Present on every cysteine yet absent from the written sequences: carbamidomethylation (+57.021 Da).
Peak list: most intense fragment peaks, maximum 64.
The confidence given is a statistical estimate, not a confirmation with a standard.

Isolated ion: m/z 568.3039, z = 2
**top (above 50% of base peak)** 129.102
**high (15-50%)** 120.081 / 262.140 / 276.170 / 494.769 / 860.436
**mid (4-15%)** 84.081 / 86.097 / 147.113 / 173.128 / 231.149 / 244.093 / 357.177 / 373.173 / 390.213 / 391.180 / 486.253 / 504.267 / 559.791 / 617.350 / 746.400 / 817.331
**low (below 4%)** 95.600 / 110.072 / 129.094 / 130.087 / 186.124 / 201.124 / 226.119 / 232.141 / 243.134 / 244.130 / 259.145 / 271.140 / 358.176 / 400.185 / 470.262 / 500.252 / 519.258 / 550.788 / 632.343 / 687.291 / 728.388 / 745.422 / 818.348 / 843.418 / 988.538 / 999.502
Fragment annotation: 84.081: imm. K-NH3 | 86.097: imm. L/I | 120.081: imm. F | 129.102: y1-H2O | 130.087: y1-NH3 | 147.113: y1 | 243.134: int EI | 244.093: int NE | 244.130: y2-H2O | 259.145: b2-NH3 | 262.140: y2 | 276.170: b2 | 357.177: int NEI | 373.173: y3-H2O | 390.213: b3 | 391.180: y3 | 470.262: int NEII | 486.253: y4-H2O | 494.769: y8^2 | 504.267: y4 | 519.258: b4 | 559.791: precursor-NH3^2 | 617.350: y5 | 632.343: b5 | 745.422: b6 | 746.400: y6 | 860.436: y7 | 988.538: y8
Top hit: FKNEIIEDK - 99%
Mods: none
Elemental formula: C51H82N12O17
Monoisotopic mass: 1134.5921 Da
Mass error: +1.0 ppm
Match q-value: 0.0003
Protein: Apolipophorin (PSYICH_LOCUS3168, A0A9P0CET2)
Position in protein: 2498-2506
Species: Psylliodes chrysocephalus
Residues whose order the peaks leave open: none

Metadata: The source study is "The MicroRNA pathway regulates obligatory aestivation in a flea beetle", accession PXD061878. Organism(s): Psylliodes chrysocephalus. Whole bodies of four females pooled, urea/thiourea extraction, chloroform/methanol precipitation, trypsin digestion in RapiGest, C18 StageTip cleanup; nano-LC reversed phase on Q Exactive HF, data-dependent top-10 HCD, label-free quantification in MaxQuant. Sample conditions: material: whole body, adult females (pool of 4). Proteolysis: trypsin. Which fragmentation method? HCD.